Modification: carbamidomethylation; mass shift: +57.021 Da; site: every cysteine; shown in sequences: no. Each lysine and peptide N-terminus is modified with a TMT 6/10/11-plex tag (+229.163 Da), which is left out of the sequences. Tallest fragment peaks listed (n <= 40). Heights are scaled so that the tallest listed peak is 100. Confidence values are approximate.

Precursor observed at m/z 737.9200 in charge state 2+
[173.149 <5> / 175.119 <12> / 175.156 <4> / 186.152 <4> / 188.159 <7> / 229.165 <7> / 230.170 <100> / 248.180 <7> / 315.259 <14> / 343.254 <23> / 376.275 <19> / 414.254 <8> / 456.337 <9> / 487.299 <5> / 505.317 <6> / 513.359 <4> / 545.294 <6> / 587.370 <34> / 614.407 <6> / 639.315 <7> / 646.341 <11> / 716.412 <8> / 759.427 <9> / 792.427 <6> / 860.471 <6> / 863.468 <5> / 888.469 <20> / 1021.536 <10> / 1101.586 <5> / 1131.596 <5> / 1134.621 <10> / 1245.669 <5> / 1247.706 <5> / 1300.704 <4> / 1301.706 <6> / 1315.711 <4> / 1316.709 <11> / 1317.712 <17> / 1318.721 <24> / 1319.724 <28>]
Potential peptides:
1) PSMTLEPNK, very high, 99%
Mods: only the fixed ones | Formula: C59[13C]8H113N13[15N]2O19S | Calculated monoisotopic mass: 1473.8267 Da | Cleavages seen: 6 of 8 | Taxon: Homo sapiens | Neutral mass: 1473.825 Da
Annotation:
intact tag	230.170
y1	376.275
b2	414.254
b3	545.294
y3	587.370
b4	646.341
y4	716.412
b5	759.427
a6	860.471
b6	888.469
y8-NH3	1131.596

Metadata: The analysed material came from Homo sapiens. The protease used was trypsin. Instrument used: Orbitrap Fusion. Fragmentation used: HCD.